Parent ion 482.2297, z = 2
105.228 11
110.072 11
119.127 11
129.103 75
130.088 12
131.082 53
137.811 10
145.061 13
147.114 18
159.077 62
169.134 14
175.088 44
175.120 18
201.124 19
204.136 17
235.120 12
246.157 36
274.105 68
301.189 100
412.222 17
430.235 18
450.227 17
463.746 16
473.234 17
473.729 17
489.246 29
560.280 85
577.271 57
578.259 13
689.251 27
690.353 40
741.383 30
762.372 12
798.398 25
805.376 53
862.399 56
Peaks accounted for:
* 147.114 = y1
* 204.136 = y2
* 301.189 = y3
* 430.235 = y4
* 577.271 = y5
* 690.353 = y6
* 805.376 = y7
* 862.399 = y8
* 159.077 = b2
* 274.105 = b3
* 129.103 = y1-18
* 130.088 = y1-17
* 412.222 = y4-18
* 741.383 = y7-64
* 131.082 = a2
* 450.227 = prec-64^2
Top hit: TGDIM[Oxidation]EPGK
Conf.: 99%
Molecular formula: C39H66N10O16S
Theoretical neutral mass: 962.4379 Da
Intensity explained: 61%
Cleavages seen: 8 of 8
Protein match: 3-isopropylmalate dehydrogenase (leuB, A0A4P6HS71)

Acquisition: Sample details: material: cells; genotype: wild type; treatment: electron donor: ethanol; dose: 20 mM; medium: sulfate basal medium with cobalt and vitamin B12; time: mid-exponential phase. Proteolysis: trypsin. Measured on Orbitrap Exploris 480 (HCD).